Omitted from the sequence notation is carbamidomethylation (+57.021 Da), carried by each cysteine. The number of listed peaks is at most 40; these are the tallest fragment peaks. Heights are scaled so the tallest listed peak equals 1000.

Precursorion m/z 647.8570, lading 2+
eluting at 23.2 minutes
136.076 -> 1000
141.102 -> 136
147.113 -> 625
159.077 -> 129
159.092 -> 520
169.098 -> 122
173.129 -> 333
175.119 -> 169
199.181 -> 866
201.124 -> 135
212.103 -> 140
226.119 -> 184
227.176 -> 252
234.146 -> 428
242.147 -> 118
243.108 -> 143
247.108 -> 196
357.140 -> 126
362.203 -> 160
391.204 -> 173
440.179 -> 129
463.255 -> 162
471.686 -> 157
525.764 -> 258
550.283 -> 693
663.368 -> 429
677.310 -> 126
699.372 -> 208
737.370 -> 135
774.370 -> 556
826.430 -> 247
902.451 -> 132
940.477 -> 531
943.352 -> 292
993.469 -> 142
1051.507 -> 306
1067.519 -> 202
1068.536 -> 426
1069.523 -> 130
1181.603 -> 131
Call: ILQNYISTSQK
Confidence: 99%
PTMs: none | Chemical formula: C57H95N15O19 | Intensity explained: 59% | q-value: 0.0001 | Precursor neutral mass: 1293.699 Da
Marked peaks:
136.076 → imm(Y)
199.181 → a2
550.283 → y5
147.113 → y1
940.477 → y8
663.368 → y6
1068.536 → y9
173.129 → internal IS-CO
1051.507 → y9-NH3
525.764 → y9-H2O++
227.176 → b2
826.430 → y7
463.255 → y4
362.203 → y3
243.108 → internal QN
201.124 → internal IS
1181.603 → y10

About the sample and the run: Protein cleavage by trypsin. The method of fragmentation was HCD.